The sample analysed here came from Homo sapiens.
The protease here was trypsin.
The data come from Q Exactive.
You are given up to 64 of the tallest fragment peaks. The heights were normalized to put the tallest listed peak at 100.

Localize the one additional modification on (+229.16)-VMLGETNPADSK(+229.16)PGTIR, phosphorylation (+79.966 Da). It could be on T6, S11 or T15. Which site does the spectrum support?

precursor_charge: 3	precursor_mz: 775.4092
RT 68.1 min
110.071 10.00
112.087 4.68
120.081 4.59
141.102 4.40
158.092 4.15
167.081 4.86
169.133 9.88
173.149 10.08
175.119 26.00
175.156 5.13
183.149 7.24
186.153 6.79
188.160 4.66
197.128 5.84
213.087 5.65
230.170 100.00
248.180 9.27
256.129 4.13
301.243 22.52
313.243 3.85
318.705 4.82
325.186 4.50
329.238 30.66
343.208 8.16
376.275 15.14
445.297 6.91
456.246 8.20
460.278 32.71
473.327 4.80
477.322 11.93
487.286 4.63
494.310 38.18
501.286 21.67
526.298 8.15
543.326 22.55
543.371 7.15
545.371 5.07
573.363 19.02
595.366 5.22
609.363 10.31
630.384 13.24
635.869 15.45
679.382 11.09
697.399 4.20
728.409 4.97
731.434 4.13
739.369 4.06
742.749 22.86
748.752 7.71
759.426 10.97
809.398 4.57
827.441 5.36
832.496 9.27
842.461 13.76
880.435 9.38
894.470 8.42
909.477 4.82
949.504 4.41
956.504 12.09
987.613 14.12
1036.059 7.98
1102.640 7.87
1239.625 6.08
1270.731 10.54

The site is T6: (+229.16)-VMLGET(+79.97)NPADSK(+229.16)PGTIR. T6 fits y7^2 at 494.310, y10^2 at 635.869 and y7 at 987.613; the alternative, S11, fails to. Checked against y7^2 at 494.310, y5 at 543.326 and y10^2 at 635.869: T6 fits, no fit for T15.

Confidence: 0.99
Peak labels:
112.09 immonium R-NH3
158.09 y1-NH3
175.12 y1
230.17 intact tag
256.13 internal PGT
301.24 a1
329.24 b1
445.30 internal SK(+229.16)
460.28 b2
494.31 y7^2
526.30 y5-NH3
543.33 y5
545.37 a3
573.36 b3
630.38 b4
635.87 y10^2
728.41 internal PADSK(+229.16)
731.43 a5
742.75 precursor-H3PO4^3
759.43 b5
827.44 y14-H3PO4^2
842.46 b6-H3PO4
949.50 y16-H3PO4^2
956.50 b7-H3PO4
987.61 y7
1102.64 y8
1239.63 b10-H3PO4
1270.73 y10